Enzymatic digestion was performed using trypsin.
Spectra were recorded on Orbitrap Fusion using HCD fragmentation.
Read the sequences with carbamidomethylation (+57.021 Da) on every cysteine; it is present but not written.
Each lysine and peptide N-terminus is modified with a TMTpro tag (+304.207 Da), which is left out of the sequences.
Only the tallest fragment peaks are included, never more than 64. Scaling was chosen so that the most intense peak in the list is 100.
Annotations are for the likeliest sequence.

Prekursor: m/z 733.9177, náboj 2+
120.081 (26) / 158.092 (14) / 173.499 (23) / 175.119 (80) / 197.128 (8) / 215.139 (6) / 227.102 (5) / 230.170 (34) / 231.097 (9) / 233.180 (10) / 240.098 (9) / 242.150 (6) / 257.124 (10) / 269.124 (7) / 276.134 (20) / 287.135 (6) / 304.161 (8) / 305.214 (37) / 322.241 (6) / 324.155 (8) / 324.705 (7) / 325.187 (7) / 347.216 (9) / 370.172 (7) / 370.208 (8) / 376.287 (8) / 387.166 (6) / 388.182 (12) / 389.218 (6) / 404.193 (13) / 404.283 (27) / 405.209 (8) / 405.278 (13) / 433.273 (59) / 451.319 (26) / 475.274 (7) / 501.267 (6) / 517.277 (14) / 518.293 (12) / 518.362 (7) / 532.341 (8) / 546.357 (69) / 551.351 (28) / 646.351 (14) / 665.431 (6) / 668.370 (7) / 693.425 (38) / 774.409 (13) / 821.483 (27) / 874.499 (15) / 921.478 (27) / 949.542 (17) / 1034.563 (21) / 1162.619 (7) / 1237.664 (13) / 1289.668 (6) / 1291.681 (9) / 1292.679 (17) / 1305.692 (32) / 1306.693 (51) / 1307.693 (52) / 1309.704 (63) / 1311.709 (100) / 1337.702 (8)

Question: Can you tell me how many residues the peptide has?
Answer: The peptide is 9 residues long.

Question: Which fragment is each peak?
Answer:
y1 175.119
y2 304.161
y3 405.209
y4 518.293
y5 646.351
y6 774.409
y7 921.478
y8 1034.563
b1 433.273
b2 546.357
b3 693.425
b4 821.483
b5 949.542
y1-NH3 158.092
y2-NH3 287.135
y3-NH3 388.182
y4-NH3 501.267
a1 405.278
a2 518.362
a3 665.431
internal-QQL 370.208
internal-IFQ 389.218
internal-FQQ 404.193
internal-IFQQ 517.277
F immonium 120.081
intact tag 305.214

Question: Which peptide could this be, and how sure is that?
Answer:
* QIFQQLTER, probability 0.99

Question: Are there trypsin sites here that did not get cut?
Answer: No site was missed.

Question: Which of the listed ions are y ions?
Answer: y1, y2, y3, y4, y5, y6, y7 and y8.

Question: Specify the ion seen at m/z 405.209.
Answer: The signal at m/z 405.209 corresponds to y3, namely the last 3 residues (TER), charge 1+.

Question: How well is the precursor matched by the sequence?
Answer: The calculated m/z equals 733.9180; accordingly, the error equals -0.4 ppm.